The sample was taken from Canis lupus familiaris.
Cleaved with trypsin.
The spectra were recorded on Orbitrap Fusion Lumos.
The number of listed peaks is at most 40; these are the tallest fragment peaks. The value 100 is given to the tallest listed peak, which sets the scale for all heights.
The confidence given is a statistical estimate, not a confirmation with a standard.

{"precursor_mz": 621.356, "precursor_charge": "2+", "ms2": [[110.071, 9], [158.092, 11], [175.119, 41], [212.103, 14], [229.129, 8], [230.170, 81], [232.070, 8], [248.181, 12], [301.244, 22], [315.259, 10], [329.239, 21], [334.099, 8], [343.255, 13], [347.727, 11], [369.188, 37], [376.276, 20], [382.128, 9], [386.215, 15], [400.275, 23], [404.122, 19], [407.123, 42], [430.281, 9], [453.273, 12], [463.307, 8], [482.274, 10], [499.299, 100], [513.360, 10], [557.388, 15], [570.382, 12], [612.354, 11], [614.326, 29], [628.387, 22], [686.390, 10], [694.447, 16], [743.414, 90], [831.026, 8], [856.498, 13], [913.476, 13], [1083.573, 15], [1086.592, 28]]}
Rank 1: [+229.1629]-VAIDDLPNR (99%)
Calculated mass: 1240.6978 Da
Intensity explained: 65%
Cleavages seen: 7 of 8
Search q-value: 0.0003
From protein: Death-inducer obliterator 1 (DIDO1, A0A8C0TNQ5)
Location: 1458-1466
Measured neutral mass: 1240.697 Da
Residues whose order the peaks leave open: P7-N8
Ion assignments: 158.092 is y1-17, 175.119 is y1, 212.103 is PN internal, 230.170 is whole tag, 301.244 is a1, 329.239 is b1, 369.188 is y3-17, 386.215 is y3, 400.275 is b2, 482.274 is y4-17, 499.299 is y4, 513.360 is b3, 612.354 is precursor-18^2, 614.326 is y5, 628.387 is b4, 743.414 is b5, 856.498 is b6, 913.476 is y8